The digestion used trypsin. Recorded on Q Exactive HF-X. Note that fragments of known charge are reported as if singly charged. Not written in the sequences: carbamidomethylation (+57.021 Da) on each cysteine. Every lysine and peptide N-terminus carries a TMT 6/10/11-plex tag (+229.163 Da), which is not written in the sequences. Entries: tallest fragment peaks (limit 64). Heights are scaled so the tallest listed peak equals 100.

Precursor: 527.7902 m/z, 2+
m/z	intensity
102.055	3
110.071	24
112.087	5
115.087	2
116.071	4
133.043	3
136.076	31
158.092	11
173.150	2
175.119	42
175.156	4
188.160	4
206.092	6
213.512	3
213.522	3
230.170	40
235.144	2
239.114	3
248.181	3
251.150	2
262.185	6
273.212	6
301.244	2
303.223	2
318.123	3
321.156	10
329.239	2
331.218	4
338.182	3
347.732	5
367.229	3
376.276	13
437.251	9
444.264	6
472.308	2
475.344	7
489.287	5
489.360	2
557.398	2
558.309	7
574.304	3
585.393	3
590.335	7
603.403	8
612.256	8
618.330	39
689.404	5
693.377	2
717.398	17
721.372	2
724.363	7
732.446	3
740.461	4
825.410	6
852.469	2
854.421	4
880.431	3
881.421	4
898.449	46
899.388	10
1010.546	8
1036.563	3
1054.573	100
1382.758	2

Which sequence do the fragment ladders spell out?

Given a precursor m/z of 527.7902 and a charge of 2+, the neutral mass equals 1053.566 Da.

For the y series, read from the C-terminus and start from water plus a proton (19.018):
y1 175.119: +156.101 = R
y2 338.182: +163.063 = Y
y3 437.251: +99.069 = V
y ion 724.363: +287.112 = possibly T + W
Subtract the last y ion from the whole peptide (MH+): 330.21 = T with the terminal +229.16

The b ions, taken from the N-terminus, build up from a proton (1.007):
b1 331.218: +330.211 = T with the terminal +229.16
b3 489.287: +158.069 = possibly A + S, or G + T
b4 618.330: +129.043 = E
b5 717.398: +99.068 = V
Final b -> MH+ less water: 319.16 = possibly R + Y

The steps fix T[158.069]EVYR, where a mass stands for residues that they leave open.

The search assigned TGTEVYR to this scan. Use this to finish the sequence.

Gap 158.069 -> GT (158.069)
The peptide's calculated mass is 1053.566 Da.

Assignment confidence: high
Marked peaks: 102.055 [imm(E)], 112.087 [imm(R-NH3)], 136.076 [imm(Y)], 158.092 [y1-NH3], 175.119 [y1], 230.170 [cleaved tag], 303.223 [a1], 321.156 [y2-NH3], 331.218 [b1], 338.182 [y2], 437.251 [y3], 489.287 [b3], 590.335 [a4], 618.330 [b4], 689.404 [a5], 717.398 [b5], 724.363 [y6], 1054.573 [p]